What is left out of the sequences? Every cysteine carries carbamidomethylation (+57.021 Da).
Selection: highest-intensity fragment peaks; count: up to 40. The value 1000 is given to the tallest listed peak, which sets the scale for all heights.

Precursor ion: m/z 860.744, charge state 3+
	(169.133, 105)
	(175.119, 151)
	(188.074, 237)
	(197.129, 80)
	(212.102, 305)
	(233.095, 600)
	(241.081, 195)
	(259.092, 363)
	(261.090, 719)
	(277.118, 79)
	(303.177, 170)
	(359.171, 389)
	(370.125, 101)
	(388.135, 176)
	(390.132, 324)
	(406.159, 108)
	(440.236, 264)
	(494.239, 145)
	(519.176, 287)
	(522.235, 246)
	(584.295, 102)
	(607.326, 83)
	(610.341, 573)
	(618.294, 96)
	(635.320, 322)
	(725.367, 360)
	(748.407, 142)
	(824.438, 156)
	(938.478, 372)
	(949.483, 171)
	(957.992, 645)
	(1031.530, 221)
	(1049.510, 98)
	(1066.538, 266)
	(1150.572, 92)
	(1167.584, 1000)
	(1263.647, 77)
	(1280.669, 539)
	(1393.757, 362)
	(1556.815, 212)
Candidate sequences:
1. MEEEFPNFYLITQNVDGLHQR - near certain
Bond coverage: 16 of 20 | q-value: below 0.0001 | Source protein: NAD-dependent protein deacylase (cobB, O67919) | Position in protein: 77-97 | Observed mass: 2579.210 Da
Annotation:
y10: 1167.584
b2: 261.090
y16++: 957.992
a2: 233.095
y5: 610.341
y11: 1280.669
int FPN: 359.171
y8: 938.478
int EE: 259.092
y12: 1393.757
y6: 725.367
b3: 390.132
int PNFYL: 635.320
int PN: 212.102
b4: 519.176
y9: 1066.538
y3: 440.236
int PNFY: 522.235
y17++: 1031.530
y13: 1556.815
int EE-H2O: 241.081
int EEE: 388.135
y16-NH3++: 949.483
y2: 303.177
y7: 824.438
y1: 175.119
int PNFYLI: 748.407
int EEF: 406.159
y10++: 584.295
int EEE-H2O: 370.125
y9-NH3: 1049.510
int EF: 277.118
y11-NH3: 1263.647

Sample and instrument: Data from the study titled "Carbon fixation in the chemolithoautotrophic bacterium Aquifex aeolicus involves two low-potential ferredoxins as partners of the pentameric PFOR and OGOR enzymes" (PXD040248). Source species: Aquifex aeolicus. Conditions of this sample: strain: VF5; material: cells; medium: SME mineral medium with thiosulfate under H2/CO2; time: late exponential phase; extract: total protein extract (5% SDS), S-Trap digestion. Proteolytic enzyme: trypsin. Data were collected with HCD fragmentation on Q Exactive.